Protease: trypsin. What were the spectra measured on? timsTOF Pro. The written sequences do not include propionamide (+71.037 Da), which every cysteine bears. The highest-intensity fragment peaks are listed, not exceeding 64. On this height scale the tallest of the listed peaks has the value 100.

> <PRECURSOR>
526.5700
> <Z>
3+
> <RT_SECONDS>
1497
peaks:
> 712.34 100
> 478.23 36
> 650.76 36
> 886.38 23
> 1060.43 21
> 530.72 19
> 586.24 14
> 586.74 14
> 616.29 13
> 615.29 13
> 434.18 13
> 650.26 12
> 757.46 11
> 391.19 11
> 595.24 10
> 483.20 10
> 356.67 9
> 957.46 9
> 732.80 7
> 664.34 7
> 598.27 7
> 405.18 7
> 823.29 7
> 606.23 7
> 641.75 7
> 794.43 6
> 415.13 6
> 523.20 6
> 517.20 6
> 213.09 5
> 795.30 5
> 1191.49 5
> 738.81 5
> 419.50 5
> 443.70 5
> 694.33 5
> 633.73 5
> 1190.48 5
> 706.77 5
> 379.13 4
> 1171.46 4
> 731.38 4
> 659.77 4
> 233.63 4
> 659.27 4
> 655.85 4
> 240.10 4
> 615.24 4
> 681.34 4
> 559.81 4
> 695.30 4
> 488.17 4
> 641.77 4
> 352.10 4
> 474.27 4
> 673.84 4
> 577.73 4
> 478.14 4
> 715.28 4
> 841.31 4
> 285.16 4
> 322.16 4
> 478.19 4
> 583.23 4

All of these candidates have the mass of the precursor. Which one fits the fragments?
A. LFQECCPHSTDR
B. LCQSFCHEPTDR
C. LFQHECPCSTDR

Which one? A, LFQECCPHSTDR. Match counts for b and y ions: 12 for A, 2 for B and 5 for C.

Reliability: high, 99%
Fragment assignments: 356.67 -> y6²⁺, 391.19 -> y3, 443.70 -> y7²⁺, 478.14 -> int. ECC, 478.23 -> y4, 530.72 -> y8²⁺, 586.24 -> y9-H2O²⁺, 586.74 -> y9-H2O²⁺+i, 595.24 -> y9²⁺, 615.29 -> y5, 650.26 -> y10-H2O²⁺, 650.76 -> y10-NH3²⁺, 659.27 -> y10²⁺, 659.77 -> y10²⁺+i, 694.33 -> y6-H2O, 712.34 -> y6, 732.80 -> y11²⁺, 886.38 -> y7, 1060.43 -> y8, 1171.46 -> y9-H2O